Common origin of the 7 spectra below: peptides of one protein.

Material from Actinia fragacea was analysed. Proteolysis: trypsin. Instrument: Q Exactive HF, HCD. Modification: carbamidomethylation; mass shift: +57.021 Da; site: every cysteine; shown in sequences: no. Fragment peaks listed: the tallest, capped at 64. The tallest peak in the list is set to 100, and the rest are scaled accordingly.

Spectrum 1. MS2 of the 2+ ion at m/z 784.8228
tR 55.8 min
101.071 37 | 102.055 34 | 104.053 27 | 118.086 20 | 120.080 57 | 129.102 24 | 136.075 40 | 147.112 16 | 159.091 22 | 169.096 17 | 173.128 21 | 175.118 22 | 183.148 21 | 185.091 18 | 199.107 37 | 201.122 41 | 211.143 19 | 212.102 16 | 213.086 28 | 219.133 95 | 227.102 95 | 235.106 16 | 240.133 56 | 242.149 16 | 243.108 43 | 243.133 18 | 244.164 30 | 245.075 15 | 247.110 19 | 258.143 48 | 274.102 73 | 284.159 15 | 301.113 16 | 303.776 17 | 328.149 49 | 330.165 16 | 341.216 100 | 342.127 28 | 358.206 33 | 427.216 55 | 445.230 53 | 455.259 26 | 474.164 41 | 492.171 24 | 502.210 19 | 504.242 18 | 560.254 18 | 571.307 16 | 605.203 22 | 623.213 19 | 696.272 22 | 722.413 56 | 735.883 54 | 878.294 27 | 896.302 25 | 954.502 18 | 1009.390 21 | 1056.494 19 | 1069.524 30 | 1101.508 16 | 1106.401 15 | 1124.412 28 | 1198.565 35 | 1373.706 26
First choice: TGDMSMSGEIDPETV, confident
Labelled peaks:
102.055  immonium E
104.053  immonium M
118.086  y1+
201.122  y2-H2O+
219.133  y2+
274.102  b3+
328.149  int. PET
330.165  y3-H2O+
342.127  int. DPE
427.216  y4-H2O+
445.230  y4+
474.164  b5-H2O+
492.171  b5+
560.254  y5+
605.203  b6-H2O+
623.213  b6+
878.294  b9-H2O+
896.302  b9+
1009.390  b10+
1106.401  b11-H2O+
1124.412  b11+

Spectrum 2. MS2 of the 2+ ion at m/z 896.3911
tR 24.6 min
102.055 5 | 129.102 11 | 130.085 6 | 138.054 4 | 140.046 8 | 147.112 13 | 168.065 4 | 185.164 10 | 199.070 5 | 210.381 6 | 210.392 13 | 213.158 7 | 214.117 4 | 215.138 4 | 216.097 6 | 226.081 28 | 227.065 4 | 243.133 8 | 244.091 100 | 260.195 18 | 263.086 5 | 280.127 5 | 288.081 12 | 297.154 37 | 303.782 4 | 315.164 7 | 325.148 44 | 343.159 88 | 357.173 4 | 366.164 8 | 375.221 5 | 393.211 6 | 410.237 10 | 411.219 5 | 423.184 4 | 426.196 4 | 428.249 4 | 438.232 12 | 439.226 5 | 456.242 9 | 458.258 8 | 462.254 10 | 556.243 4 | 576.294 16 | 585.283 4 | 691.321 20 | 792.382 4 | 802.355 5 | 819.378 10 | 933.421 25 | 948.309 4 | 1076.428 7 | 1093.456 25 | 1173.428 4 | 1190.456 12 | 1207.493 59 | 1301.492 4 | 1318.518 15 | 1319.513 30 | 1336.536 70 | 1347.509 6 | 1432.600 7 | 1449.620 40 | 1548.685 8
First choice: ENVIENCNQDNSDLK, confident
Labelled peaks:
102.055  a1+
129.102  y1-H2O+
130.085  y1-NH3+
147.112  y1+
185.164  int. VI-CO
213.158  int. VI
214.117  int. NV
215.138  int. IE-CO
216.097  a2+
226.081  b2-H2O+
227.065  b2-NH3+
243.133  int. IE
244.091  b2+
260.195  y2+
315.164  a3+
325.148  b3-H2O+
343.159  b3+
357.173  int. IEN
375.221  y3+
428.249  a4+
438.232  b4-H2O+
456.242  b4+
462.254  y4+
576.294  y5+
585.283  b5+
691.321  y6+
802.355  y7-NH3+
819.378  y7+
933.421  y8+
1076.428  y9-NH3+
1093.456  y9+
1190.456  y10-NH3+
1207.493  y10+
1318.518  y11-H2O+
1319.513  y11-NH3+
1336.536  y11+
1432.600  y12-NH3+
1449.620  y12+
1548.685  y13+

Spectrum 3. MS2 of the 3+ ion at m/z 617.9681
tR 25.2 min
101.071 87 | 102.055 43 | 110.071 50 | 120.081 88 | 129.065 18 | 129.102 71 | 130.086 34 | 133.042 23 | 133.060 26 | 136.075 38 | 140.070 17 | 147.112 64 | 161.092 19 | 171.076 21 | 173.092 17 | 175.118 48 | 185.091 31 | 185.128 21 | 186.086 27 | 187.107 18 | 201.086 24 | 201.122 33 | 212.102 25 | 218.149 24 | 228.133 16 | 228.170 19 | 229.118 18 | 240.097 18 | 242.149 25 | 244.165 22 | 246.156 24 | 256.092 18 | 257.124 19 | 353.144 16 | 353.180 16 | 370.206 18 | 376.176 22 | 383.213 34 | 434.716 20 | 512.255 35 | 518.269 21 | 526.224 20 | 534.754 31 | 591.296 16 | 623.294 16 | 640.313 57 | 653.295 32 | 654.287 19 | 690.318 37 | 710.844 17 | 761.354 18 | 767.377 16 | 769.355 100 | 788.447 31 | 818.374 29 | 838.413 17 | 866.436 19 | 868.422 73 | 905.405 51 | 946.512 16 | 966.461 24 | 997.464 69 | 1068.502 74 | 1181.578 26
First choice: QTANQQLAEVEQEHAR, confident
Labelled peaks:
101.071  a1+
102.055  immonium E
110.071  immonium H
173.092  int. TA
175.118  y1+
185.128  int. LA
186.086  int. AN
201.086  int. AE
201.122  int. EV-CO
212.102  b2-H2O+
229.118  int. EV
242.149  int. QL
246.156  y2+
257.124  int. QQ
370.206  int. QQL
376.176  y6-H2O++
383.213  y3+
434.716  y7++
512.255  y4+
526.224  b5-NH3+
534.754  y9++
591.296  y10++
640.313  y5+
653.295  b6-H2O+
654.287  b6-NH3+
710.844  y12-NH3++
769.355  y6+
868.422  y7+
966.461  b9-H2O+
997.464  y8+
1068.502  y9+
1181.578  y10+

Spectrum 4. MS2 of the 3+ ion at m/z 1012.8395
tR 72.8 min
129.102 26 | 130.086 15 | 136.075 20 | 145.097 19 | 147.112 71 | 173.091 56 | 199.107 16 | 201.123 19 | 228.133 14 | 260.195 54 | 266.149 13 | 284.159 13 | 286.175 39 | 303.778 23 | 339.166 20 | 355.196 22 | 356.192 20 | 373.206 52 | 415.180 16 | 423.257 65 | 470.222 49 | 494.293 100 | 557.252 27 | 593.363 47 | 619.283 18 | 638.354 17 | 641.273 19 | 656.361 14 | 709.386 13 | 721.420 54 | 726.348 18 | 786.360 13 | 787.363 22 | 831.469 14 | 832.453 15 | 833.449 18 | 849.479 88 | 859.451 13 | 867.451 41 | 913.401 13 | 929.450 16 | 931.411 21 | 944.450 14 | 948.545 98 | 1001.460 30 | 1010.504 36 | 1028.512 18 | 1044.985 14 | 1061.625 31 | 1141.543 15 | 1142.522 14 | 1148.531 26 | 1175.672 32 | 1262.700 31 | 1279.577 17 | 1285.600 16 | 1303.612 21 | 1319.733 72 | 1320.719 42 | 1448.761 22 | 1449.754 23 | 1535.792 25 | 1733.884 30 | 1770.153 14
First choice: TAISPSVADSVMGSPTSEGSNLVQQVAYLK, confident
Labelled peaks:
129.102  y1-H2O+
130.086  y1-NH3+
136.075  immonium Y
145.097  a2+
147.112  y1+
173.091  b2+
199.107  int. PT
201.123  int. IS
228.133  int. NL
260.195  y2+
266.149  int. PSV-H2O
284.159  int. PSV
286.175  b3+
355.196  b4-H2O+
356.192  int. VQQ
373.206  b4+
415.180  int. PTSE
423.257  y3+
470.222  int. PSVAD
494.293  y4+
557.252  int. PSVADS
593.363  y5+
638.354  b7-H2O+
656.361  b7+
709.386  b8-H2O+
721.420  y6+
832.453  y7-NH3+
849.479  y7+
867.451  y16++
929.450  b10+
948.545  y8+
1010.504  b11-H2O+
1028.512  b11+
1061.625  y9+
1141.543  b12-H2O+
1175.672  y10+
1262.700  y11+
1285.600  b14-H2O+
1303.612  b14+
1319.733  y12+
1448.761  y13+
1449.754  y13+ isotope
1535.792  y14+
1733.884  y16+

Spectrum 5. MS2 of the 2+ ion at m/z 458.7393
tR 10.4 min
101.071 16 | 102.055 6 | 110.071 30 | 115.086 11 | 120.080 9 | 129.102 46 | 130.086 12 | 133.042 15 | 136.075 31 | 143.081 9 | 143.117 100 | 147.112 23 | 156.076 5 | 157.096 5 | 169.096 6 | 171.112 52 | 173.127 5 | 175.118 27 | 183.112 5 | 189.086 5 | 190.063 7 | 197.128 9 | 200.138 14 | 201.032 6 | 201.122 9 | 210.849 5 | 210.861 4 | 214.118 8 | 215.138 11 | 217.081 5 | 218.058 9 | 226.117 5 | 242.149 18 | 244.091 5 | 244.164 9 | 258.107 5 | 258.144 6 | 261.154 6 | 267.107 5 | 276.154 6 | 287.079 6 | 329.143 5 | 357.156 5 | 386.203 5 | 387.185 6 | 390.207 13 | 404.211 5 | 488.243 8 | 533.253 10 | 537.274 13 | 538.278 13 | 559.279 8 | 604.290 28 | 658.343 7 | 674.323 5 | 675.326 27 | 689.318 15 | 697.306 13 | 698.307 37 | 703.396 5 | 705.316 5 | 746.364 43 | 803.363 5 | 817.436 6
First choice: GLAAAEQEK, confident
Labelled peaks:
101.071  immonium Q
102.055  immonium E
129.102  y1-H2O+
130.086  y1-NH3+
143.117  a2+
147.112  y1+
171.112  b2+
214.118  int. AAA
242.149  b3+
258.144  y2-H2O+
276.154  y2+
329.143  int. AEQ
386.203  y3-H2O+
387.185  y3-NH3+
404.211  y3+
533.253  y4+
604.290  y5+
675.326  y6+
746.364  y7+

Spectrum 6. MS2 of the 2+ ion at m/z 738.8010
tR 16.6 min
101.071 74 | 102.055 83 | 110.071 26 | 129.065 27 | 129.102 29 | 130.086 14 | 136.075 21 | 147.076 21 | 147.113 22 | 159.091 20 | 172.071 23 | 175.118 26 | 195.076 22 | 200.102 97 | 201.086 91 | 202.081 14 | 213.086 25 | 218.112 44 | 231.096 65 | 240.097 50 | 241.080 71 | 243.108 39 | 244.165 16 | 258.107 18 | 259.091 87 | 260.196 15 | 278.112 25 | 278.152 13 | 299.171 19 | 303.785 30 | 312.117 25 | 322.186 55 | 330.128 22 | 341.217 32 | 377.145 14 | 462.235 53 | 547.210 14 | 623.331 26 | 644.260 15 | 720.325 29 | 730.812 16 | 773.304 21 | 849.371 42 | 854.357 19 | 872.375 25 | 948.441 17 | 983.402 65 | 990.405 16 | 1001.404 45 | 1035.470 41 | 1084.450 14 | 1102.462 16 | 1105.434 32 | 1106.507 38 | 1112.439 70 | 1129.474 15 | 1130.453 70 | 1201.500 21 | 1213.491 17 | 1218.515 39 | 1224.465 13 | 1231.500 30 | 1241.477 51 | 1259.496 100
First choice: EELDNRDEEEQA, fairly confident
Labelled peaks:
101.071  immonium Q
102.055  a1+
200.102  y2-H2O+
201.086  y2-NH3+
218.112  y2+
231.096  a2+
240.097  int. EQ-H2O
241.080  b2-H2O+
258.107  int. EQ
259.091  b2+
330.128  y3-NH3+
854.357  b7-H2O+
872.375  b7+
983.402  b8-H2O+
990.405  y8+
1001.404  b8+
1102.462  a9+
1105.434  y9+
1112.439  b9-H2O+
1130.453  b9+
1201.500  y10-NH3+
1218.515  y10+
1231.500  a10+
1241.477  b10-H2O+
1259.496  b10+

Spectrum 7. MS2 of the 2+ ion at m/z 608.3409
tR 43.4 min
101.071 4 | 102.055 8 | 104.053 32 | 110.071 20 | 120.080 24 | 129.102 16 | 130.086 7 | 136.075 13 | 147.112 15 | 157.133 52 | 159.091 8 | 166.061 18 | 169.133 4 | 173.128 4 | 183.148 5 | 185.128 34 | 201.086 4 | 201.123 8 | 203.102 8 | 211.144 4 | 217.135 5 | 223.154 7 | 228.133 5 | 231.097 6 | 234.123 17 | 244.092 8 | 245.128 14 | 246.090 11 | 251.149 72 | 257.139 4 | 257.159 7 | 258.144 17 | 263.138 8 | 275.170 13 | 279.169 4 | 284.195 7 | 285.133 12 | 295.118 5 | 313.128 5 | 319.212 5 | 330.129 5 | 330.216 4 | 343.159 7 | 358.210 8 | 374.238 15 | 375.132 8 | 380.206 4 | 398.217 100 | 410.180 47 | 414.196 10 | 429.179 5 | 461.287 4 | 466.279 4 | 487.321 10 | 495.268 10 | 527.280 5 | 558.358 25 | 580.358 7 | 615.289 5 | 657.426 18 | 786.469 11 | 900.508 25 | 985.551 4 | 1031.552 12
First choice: ALMNEVALVQK, confident
Labelled peaks:
101.071  immonium Q
102.055  immonium E
104.053  immonium M
129.102  y1-H2O+
130.086  y1-NH3+
147.112  y1+
157.133  a2+
185.128  b2+
257.159  y2-H2O+
258.144  y2-NH3+
275.170  y2+
284.195  int. VAL
343.159  int. NEV
374.238  y3+
375.132  int. MNE
414.196  int. NEVA
487.321  y4+
558.358  y5+
657.426  y6+
786.469  y7+
900.508  y8+
1031.552  y9+

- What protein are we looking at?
  Rootletin-like isoform X1 (LOC116290534, A0A6P8HCS5, Actinia tenebrosa).